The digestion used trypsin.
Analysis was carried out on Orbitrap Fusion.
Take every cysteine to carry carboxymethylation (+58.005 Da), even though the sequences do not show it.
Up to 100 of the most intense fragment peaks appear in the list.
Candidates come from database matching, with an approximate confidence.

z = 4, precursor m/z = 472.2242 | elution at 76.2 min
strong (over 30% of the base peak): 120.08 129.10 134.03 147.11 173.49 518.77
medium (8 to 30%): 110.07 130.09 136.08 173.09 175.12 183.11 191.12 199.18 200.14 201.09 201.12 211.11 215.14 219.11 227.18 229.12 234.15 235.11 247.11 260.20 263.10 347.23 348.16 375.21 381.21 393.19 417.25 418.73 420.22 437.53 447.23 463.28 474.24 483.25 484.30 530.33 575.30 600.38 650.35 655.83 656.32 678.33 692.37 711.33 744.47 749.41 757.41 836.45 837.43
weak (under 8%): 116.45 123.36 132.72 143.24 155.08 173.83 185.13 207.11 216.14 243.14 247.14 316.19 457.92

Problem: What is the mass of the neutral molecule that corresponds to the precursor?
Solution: Take the m/z, subtract 1.00728, multiply what remains by 4, and you get 1884.868 Da.

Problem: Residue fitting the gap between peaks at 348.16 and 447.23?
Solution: Taking the difference yields 99.07, in agreement with valine (V), residue mass 99.07.

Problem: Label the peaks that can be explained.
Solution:
147.11,y1
234.15,y2
347.23,y3
484.30,y4
749.41,y6
375.21,y6^2+
836.45,y7
418.73,y7^2+
483.25,y8^2+
518.77,y9^2+
575.30,y10^2+
655.83,y11^2+
219.11,b2
348.16,b3
447.23,b4
129.10,y1-18
130.09,y1-17
216.14,y2-18
474.24,y8-18^2+
711.33,y12-18^2+
191.12,a2
110.07,imm. H
120.08,imm. F

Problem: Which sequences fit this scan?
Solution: {"FAEVECLAESHQHLSK": 0.99}

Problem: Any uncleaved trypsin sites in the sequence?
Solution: It has none.